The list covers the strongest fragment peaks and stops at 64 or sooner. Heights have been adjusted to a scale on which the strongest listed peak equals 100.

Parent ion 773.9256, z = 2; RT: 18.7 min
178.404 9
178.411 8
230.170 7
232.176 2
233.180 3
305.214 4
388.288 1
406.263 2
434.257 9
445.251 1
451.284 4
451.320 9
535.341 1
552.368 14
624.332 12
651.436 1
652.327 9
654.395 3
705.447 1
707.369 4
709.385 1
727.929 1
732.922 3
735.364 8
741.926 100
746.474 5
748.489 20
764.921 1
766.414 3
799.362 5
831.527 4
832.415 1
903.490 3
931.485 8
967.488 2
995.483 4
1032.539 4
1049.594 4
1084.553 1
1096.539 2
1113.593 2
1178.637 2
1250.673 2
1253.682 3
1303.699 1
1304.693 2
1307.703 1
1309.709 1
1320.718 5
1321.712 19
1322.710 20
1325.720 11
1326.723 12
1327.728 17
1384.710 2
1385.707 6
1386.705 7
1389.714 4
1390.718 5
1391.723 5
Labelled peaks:
451.320  y1
552.368  y2
651.436  y3
748.489  y4
1113.593  y6
434.257  b1
652.327  b2
799.362  b3
995.483  b5
1096.539  b6
535.341  y2-NH3
831.527  y5-CH4SO
1049.594  y6-CH4SO
735.364  b3-CH4SO
832.415  b4-CH4SO
931.485  b5-CH4SO
1032.539  b6-CH4SO
406.263  a1
624.332  a2
967.488  a5
741.926  parent-CH4SO++
764.921  parent-H2O++
305.214  cleaved tag
Top hit: (+304.21)-EW(+31.99)M(+15.99)PVTK(+304.21)
Certainty: 0.90
Mods: a TMTpro tag on the N-terminus, dioxidation on W2, oxidation on M3 and a TMTpro tag on K7 | Chemical formula: C57[13C]14H113N11[15N]4O20S | Theoretical neutral mass: 1545.8358 Da | Error: +0.5 ppm | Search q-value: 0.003 | Order not fixed by the main ion series: none

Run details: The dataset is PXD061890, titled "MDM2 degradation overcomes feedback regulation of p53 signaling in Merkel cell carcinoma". Sample species: Homo sapiens. Digestion protease: trypsin. The instrument in this experiment was Orbitrap Fusion Lumos; ions were fragmented by HCD.